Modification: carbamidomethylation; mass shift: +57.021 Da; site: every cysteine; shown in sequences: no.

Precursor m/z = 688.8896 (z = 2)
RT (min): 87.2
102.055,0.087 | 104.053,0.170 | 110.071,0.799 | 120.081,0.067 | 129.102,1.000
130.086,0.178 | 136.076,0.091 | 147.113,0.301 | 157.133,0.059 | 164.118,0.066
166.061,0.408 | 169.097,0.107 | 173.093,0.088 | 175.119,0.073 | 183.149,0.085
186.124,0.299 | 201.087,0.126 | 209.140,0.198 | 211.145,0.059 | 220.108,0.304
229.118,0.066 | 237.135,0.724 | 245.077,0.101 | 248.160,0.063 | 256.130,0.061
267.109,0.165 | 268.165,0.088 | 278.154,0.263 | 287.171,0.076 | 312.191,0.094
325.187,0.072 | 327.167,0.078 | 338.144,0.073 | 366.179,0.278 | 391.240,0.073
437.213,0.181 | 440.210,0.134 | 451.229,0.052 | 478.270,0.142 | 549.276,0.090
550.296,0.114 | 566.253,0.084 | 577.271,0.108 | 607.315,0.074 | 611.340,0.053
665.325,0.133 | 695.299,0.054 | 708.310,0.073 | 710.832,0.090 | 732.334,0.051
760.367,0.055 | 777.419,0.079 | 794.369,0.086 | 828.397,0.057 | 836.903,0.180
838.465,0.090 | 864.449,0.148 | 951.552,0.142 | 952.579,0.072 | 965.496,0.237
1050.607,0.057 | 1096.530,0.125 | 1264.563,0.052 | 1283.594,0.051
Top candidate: TGPAVLQVTYVTK - 90%
PTMs: none
Error: -4.7 ppm
Intensity explained: 21%
Bond coverage: 7 of 12
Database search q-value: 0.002
Source protein: Uncharacterized protein (DPMN_097920, A0A9D4LBC7)
Protein positions: 125-137
Cleavage: one end was not made by the enzyme
Matched peaks:
129.102: y1-H2O
147.113: y1
130.086: y1-NH3
951.552: y8
136.076: immonium Y
838.465: y7
327.167: b4
248.160: y2
256.130: b3
611.340: y5

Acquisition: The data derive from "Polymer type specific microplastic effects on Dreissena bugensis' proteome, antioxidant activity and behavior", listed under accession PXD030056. Material from Dreissena rostriformis bugensis was analysed. The sample: material: digestive gland. The protease here was trypsin. Acquisition was done on Q Exactive HF-X.